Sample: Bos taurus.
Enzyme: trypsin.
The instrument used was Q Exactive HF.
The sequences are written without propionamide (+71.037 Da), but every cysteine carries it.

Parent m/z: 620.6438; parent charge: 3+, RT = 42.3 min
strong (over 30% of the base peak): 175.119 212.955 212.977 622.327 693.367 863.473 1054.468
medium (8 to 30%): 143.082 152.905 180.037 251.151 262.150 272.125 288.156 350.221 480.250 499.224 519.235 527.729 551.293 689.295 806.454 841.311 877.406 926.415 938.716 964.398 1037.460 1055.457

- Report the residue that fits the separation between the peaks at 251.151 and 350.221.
  The match is valine (V): gap 99.070, residue mass 99.068.

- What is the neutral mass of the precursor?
  Result 1858.910 Da; calc: (m/z − 1.00728) × 3.

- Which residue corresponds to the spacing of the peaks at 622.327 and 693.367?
  Observed 71.040, residue mass 71.037, matched to alanine (A).

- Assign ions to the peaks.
  143.082 internal AA | 175.119 y1 | 251.151 b2 | 350.221 b3 | 480.250 y4 | 499.224 b10 2+ | 519.235 b11-NH3 2+ | 551.293 y5 | 622.327 y6 | 693.367 y7 | 806.454 y8 | 863.473 y9 | 926.415 b9 | 1037.460 b11-NH3 | 1054.468 b11

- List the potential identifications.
  HLVCSSGGNAGIAAAYAAR - 99%